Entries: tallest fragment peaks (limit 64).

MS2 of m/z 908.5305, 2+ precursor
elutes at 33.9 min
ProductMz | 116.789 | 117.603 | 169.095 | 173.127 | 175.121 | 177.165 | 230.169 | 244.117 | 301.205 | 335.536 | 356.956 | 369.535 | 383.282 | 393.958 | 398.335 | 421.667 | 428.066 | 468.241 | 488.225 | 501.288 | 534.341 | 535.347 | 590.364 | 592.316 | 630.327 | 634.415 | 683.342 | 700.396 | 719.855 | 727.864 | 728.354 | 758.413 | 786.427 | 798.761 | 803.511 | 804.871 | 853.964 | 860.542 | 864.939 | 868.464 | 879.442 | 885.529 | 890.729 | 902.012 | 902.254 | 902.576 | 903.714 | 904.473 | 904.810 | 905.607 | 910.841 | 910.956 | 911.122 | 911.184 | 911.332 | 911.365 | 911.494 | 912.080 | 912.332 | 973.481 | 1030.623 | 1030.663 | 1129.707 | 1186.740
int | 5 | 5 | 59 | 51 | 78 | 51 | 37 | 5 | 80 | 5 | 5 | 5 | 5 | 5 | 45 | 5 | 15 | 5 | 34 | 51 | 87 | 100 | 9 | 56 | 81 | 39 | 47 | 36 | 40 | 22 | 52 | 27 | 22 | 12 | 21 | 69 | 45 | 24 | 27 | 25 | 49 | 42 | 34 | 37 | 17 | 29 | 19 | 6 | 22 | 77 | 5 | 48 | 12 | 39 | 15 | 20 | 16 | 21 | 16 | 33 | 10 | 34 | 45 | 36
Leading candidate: [TMT6plex]-AAEEGVQVAVVSAK[TMT6plex] - almost certain
Mods: a TMT 6/10/11-plex tag on the N-terminus and a TMT 6/10/11-plex tag on K14; Molecular formula: C74[13C]8H140N18[15N]2O25; Calculated mass: 1815.0508 Da; Share of listed intensity explained: 25%; Backbone bonds with an ion: 8 of 13; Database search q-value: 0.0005; Order not fixed by the main ion series: A2-E3, A9-V11, S12-K14
Fragment matches:
  230.17 tag ion
  301.21 b1
  501.29 b3
  534.34 y3
  630.33 b4
  786.43 b6
  803.51 y6
  902.58 y7
  1030.66 y8
  1129.71 y9
  1186.74 y10

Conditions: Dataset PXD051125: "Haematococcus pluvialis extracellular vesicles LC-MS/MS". Conditions of this sample: organism: Haematococcus pluvialis; material: extracellular vesicles from culture medium; treatment: high light (350 µmol/m2/s) and sodium acetate (45 mM) stress; extract: exosome protein extraction kit, tryptic peptides; method: TMT labelling, HPLC fractionation, LC-MS/MS. The proteins had been digested by trypsin.